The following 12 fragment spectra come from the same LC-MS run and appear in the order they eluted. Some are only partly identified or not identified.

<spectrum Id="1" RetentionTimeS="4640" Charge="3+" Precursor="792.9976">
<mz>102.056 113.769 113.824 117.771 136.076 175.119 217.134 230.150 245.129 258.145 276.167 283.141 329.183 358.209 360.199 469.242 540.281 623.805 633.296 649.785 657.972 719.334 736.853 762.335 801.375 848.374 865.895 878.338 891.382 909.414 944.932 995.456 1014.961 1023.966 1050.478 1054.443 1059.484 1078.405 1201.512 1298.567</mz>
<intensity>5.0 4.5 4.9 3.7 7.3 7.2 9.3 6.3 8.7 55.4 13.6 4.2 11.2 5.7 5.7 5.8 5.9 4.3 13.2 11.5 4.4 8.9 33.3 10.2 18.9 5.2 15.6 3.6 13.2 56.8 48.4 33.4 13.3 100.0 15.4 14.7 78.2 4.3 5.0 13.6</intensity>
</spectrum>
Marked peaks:
175.12  y1 +R
360.20  y3 +GQ
633.30  y6 +GSE
762.34  y7 +E
891.38  y8 +E
1054.44  y9 +Y
1201.51  y10 +F
1298.57  y11 +P
649.79  y11 2+
878.34  b8
102.06  imm(E)
136.08  imm(Y)
Best candidate: QESETSTDEAPFYEEGSEGQR via the M+1 peak
Posterior probability: 99%
Could also be: n/a

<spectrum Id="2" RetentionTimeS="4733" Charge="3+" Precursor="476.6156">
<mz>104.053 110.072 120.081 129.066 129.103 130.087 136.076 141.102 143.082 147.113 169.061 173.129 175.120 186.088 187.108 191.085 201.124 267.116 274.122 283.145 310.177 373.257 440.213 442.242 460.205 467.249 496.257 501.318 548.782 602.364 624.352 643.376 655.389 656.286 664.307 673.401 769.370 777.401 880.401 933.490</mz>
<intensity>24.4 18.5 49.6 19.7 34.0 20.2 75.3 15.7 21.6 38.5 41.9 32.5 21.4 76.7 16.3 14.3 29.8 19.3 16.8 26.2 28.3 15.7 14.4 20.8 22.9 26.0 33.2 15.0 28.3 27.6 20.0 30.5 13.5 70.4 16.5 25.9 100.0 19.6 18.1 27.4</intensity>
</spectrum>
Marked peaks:
175.12  y1 +R
373.26  y3 +VV
501.32  y4 +Q
602.36  y5 +T
673.40  y6 +A
442.24  b3 +K(cam)QQ
655.39  y6-H2O
624.35  b5-H2O
Best candidate: K(cam)QQISLATQVVR
Posterior probability: 35%
Could also be: n/a

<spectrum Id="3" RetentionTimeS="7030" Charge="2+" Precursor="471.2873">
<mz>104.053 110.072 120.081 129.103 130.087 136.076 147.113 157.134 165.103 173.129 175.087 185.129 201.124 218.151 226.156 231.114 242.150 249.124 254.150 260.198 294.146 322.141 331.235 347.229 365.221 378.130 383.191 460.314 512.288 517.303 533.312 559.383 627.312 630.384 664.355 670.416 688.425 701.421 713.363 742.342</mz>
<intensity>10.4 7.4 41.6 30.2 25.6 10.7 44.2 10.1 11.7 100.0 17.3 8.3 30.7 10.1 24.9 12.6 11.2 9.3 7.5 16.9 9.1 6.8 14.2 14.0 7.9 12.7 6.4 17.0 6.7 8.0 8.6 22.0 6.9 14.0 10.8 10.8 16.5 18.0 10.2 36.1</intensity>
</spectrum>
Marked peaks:
147.11  y1 +K
260.20  y2 +L
347.23  y3 +S
460.31  y4 +L
559.38  y5 +V
688.43  y6 +E
254.15  b3 +GT(-h2o)L
383.19  b4 +E
129.10  y1-H2O
130.09  y1-NH3
670.42  y6-H2O
226.16  a3
Best candidate: GT(-h2o)LEVLSLK
Posterior probability: 85%
Could also be: n/a

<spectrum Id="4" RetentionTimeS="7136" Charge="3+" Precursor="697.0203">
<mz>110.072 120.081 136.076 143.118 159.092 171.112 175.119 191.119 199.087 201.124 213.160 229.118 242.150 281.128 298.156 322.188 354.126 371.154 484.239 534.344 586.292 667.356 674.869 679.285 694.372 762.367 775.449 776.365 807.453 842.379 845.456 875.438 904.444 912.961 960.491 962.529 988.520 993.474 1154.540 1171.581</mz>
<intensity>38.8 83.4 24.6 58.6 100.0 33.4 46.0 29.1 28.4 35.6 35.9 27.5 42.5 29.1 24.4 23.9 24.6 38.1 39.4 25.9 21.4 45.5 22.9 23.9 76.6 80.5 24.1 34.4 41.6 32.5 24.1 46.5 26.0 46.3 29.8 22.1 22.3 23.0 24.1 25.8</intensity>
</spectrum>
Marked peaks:
175.12  y1 +R
534.34  y4 +FLV
694.37  y5 +C(cam)
807.45  y6 +L
229.12  b2 +VE
667.36  b6
1154.54  b11
201.12  a2
120.08  imm(F)
Best candidate: VENRPAPSTSDQLC(cam)FLVR
Posterior probability: 90%
Could also be: n/a

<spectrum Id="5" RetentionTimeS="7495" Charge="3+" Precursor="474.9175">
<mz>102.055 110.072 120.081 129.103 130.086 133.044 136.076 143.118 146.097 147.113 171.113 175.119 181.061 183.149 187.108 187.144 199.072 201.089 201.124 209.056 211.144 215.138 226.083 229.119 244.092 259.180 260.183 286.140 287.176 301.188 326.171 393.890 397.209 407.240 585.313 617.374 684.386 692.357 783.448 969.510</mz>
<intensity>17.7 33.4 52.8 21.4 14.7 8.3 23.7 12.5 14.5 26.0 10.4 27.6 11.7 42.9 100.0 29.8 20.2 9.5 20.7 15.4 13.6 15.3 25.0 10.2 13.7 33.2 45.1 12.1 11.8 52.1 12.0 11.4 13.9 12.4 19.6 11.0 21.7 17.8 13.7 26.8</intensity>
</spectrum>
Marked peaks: -
Best candidate: no peptide assigned

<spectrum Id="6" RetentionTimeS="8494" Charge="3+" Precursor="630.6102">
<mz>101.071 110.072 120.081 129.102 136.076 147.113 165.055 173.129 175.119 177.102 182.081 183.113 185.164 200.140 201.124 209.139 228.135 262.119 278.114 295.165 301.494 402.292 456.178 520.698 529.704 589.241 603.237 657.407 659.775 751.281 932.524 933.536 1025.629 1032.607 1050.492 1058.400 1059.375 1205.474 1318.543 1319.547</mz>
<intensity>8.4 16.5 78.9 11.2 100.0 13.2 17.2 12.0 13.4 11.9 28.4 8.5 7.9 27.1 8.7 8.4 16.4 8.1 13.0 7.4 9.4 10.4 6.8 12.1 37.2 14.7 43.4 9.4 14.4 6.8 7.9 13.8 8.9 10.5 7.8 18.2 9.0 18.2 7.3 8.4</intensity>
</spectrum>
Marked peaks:
182.08  y1 +Y
295.17  y2 +L
1058.40  b8
529.70  b8 2+
1205.47  b9 +F
603.24  b9 2+
1318.54  b10 +L
659.78  b10 2+
456.18  b7-H2O 2+
520.70  b8-H2O 2+
200.14  internal-NL-CO
228.14  internal-NL
278.11  internal-YN
110.07  imm(H)
120.08  imm(F)
136.08  imm(Y)
1319.55  b10 13C
Best candidate: C(cam)HEHYTTEFLYNLY
Posterior probability: 85%
Could also be: n/a

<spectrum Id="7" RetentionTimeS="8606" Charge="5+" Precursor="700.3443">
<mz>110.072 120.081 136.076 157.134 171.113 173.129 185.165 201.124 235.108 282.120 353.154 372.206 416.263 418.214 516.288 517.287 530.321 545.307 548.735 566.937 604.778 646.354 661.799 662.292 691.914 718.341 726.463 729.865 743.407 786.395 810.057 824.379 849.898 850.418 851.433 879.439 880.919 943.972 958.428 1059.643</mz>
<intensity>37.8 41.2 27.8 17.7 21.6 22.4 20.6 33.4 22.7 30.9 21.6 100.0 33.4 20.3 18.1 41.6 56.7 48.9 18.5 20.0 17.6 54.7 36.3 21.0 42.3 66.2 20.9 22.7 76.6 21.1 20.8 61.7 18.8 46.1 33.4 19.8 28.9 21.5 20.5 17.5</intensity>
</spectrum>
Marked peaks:
416.26  y4
545.31  y5 +E
646.35  y6 +T
743.41  y7 +P
372.21  y7 2+
282.12  b3 +SGH
353.15  b4 +A
604.78  b13 2+
661.80  b14 2+ +N
718.34  b15 2+ +L
824.38  b17 2+ +PD
880.92  b18 2+ +L
171.11  internal-LG
110.07  imm(H)
120.08  imm(F)
Best candidate: SGHAASN(deam)GFAGHINLPDLVQQSHSPAGTPTEALGR via the M+2 peak
Posterior probability: 85%
Could also be: n/a

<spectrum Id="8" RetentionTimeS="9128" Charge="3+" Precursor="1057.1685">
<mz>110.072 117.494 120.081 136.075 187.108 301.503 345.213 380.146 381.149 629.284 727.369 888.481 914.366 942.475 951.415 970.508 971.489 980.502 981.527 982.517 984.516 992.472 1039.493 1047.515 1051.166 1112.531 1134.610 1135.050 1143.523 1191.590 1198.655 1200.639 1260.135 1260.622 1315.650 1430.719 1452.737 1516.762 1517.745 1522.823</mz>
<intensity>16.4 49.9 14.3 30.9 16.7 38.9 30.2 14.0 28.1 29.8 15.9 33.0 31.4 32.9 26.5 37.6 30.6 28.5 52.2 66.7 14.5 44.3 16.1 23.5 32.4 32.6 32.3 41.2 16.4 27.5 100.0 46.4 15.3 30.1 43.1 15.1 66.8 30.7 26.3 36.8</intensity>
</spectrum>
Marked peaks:
629.28  y5
1143.52  y10
1452.74  y13 +PVI
1112.53  b9
1191.59  b10-H2O
1051.17  prec-NH3 3+
110.07  imm(H)
120.08  imm(F)
Best candidate: EQHFQILESPAC(cam)Q(deam)FPVIEAQSVGHC(cam)QK via the M+1 peak
Posterior probability: 35%
Could also be: EQHFQILESPAC(cam)QFPVIEAQSVGHC(cam)QK via the M+2 peak - 15%
Deamidation and a 13C precursor both add about 1 Da.

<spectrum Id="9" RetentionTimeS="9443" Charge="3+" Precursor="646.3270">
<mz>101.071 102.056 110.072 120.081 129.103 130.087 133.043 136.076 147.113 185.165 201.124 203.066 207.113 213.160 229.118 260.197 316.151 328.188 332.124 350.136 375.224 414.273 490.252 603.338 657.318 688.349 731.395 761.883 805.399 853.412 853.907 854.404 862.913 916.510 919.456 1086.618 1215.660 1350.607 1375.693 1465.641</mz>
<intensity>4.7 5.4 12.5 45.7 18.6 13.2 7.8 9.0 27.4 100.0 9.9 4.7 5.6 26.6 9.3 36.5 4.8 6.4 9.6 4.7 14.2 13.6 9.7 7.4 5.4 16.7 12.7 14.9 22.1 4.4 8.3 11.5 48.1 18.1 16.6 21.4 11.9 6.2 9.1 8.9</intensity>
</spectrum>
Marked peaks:
147.11  y1 +K
260.20  y2 +L
375.22  y3 +D
490.25  y4 +D
603.34  y5 +L
731.40  y6 +Q
916.51  y7 +K(cam)
1086.62  y9 +GL
1215.66  y10 +E
1375.69  y11 +C(cam)
688.35  y11 2+
761.88  y12 2+ +F
805.40  y13 2+ +S
862.91  y14 2+ +D
919.46  y15 2+ +L
213.16  b2 +VL
328.19  b3 +D
129.10  y1-H2O
130.09  y1-NH3
853.91  y14-H2O 2+
854.40  y14-NH3 2+
185.17  a2
201.12  internal-LD-CO
203.07  internal-DS
229.12  internal-LD
316.15  internal-LDS
332.12  internal-DSF-H2O
350.14  internal-DSF
101.07  imm(Q)
102.06  imm(E)
120.08  imm(F)
133.04  imm(C(cam))
Best candidate: VLDSFC(cam)EGLK(cam)QLDDLK
Posterior probability: 90%
Could also be: n/a

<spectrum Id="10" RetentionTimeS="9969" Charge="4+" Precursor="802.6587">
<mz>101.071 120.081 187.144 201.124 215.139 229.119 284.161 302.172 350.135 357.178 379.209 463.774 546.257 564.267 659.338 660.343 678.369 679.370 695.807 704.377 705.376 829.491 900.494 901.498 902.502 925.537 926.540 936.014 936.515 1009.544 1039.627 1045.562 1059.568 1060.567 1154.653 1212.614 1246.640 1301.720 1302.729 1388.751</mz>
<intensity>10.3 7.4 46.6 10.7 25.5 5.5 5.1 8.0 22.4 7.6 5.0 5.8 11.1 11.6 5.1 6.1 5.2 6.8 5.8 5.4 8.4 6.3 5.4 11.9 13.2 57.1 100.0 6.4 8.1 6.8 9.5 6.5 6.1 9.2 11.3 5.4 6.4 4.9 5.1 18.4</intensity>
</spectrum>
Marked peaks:
936.01  y17 2+
1009.54  y18 2+ +F
101.07  a1
120.08  imm(F)
936.52  y17 2+ 13C
Best candidate: QGQENILSSC(cam)AFTEQALHHGTAPEVLLVR via the M+2 peak
Posterior probability: 35%
Could also be: n/a

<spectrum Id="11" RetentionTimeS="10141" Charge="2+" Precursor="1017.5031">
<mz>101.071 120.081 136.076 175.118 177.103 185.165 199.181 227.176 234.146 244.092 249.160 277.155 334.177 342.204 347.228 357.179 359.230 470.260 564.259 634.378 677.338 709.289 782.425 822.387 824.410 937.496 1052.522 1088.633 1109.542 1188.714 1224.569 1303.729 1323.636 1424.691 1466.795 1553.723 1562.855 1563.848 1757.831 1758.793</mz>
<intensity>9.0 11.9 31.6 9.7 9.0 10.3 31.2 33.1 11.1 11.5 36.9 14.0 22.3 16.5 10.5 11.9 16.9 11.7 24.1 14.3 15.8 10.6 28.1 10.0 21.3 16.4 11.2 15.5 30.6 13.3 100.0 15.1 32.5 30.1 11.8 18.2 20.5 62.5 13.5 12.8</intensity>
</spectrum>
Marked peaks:
175.12  y1 +R
564.26  y4 +C(cam)TQ
677.34  y5 +I
824.41  y6 +F
937.50  y7 +I
1052.52  y8 +D
1109.54  y9 +G
1224.57  y10 +N(deam)
1323.64  y11 +V
1424.69  y12 +T
1553.72  y13 +E
1757.83  y15 +GF
277.16  b2 +YI
334.18  b3 +G
249.16  a2
101.07  imm(Q)
120.08  imm(F)
136.08  imm(Y)
Best candidate: YIGFETVN(deam)GDIFIC(cam)TQR
Posterior probability: 90%
Could also be: n/a

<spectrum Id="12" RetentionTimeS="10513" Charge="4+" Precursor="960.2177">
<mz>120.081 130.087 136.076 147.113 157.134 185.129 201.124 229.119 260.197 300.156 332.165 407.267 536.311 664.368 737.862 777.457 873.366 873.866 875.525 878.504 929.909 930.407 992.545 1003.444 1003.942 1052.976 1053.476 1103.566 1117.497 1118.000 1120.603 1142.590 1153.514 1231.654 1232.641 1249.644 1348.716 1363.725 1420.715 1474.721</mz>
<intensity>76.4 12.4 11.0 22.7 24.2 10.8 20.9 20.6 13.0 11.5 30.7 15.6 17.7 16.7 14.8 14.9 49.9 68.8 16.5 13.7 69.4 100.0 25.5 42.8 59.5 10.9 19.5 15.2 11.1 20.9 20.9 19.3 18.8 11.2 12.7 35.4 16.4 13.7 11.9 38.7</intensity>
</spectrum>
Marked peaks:
147.11  y1 +K
260.20  y2 +L
407.27  y3 +F
536.31  y4 +E
664.37  y5 +Q
777.46  y6 +L
878.50  y7 +T
992.55  y8 +N
1120.60  y9 +Q
1249.64  y10 +E
1348.72  y11 +V
185.13  b2 +AI
1142.59  b11
130.09  y1-NH3
1103.57  y9-NH3
157.13  a2
300.16  internal-VEA
120.08  imm(F)
136.08  imm(Y)
Best candidate: AIPPQIVNGDHYC(cam)GDYELFVEAVEQNTLQEFLK via the M+1 peak
Posterior probability: 85%
Could also be: n/a

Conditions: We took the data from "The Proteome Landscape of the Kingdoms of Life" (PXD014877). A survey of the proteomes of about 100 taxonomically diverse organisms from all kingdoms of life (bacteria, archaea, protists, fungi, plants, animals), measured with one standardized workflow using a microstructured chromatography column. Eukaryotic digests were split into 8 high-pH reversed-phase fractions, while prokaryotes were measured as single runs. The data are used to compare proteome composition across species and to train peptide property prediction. For digestion, trypsin was used. Data were collected with HCD fragmentation on Q Exactive.